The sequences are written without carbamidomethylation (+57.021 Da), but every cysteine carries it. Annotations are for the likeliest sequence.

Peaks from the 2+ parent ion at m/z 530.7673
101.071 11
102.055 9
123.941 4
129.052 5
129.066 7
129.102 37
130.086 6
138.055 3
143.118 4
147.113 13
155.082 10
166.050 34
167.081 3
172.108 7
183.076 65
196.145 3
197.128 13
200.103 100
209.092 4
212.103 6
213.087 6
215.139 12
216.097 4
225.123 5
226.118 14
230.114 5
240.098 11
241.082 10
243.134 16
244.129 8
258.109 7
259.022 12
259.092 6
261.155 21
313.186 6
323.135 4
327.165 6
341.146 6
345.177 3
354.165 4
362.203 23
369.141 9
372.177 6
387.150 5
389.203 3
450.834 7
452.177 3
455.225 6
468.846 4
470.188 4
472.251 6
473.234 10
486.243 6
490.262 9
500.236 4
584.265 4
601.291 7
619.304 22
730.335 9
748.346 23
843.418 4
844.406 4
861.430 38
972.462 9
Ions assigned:
* 147.11 = y1 +K
* 261.16 = y2 +N
* 362.20 = y3 +T
* 490.26 = y4 +Q
* 619.30 = y5 +E
* 748.35 = y6 +E
* 861.43 = y7 +L
* 200.10 = b2 +AQ
* 313.19 = b3 +L
* 129.10 = y1-H2O
* 130.09 = y1-NH3
* 244.13 = y2-NH3
* 345.18 = y3-NH3
* 472.25 = y4-H2O
* 473.23 = y4-NH3
* 601.29 = y5-H2O
* 730.34 = y6-H2O
* 843.42 = y7-H2O
* 844.41 = y7-NH3
* 972.46 = y8-NH3
* 486.24 = y8-H2O++
* 183.08 = b2-NH3
* 172.11 = a2
* 212.10 = internal QT-H2O
* 215.14 = internal LE-CO
* 216.10 = internal TN
* 225.12 = internal LE-H2O
* 230.11 = internal QT
* 240.10 = internal EQ-H2O
* 241.08 = internal EE-H2O
* 243.13 = internal LE
* 258.11 = internal EQ
* 259.09 = internal EE
* 354.17 = internal LEE-H2O
* 369.14 = internal EEQ-H2O
* 372.18 = internal LEE
* 387.15 = internal EEQ
* 500.24 = internal QLEE
* 101.07 = Imm-Q
* 102.06 = Imm-E
Best match: AQLEEQTNK
P(correct): 99%
Molecular formula: C43H73N13O18
Intensity explained: 77%
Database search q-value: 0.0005
Measured neutral mass: 1059.520 Da

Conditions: The sample was sourced from Rattus norvegicus. Sample details: method: nanoLC-MS/MS, data-dependent acquisition, label-free. Protease for the digest: trypsin.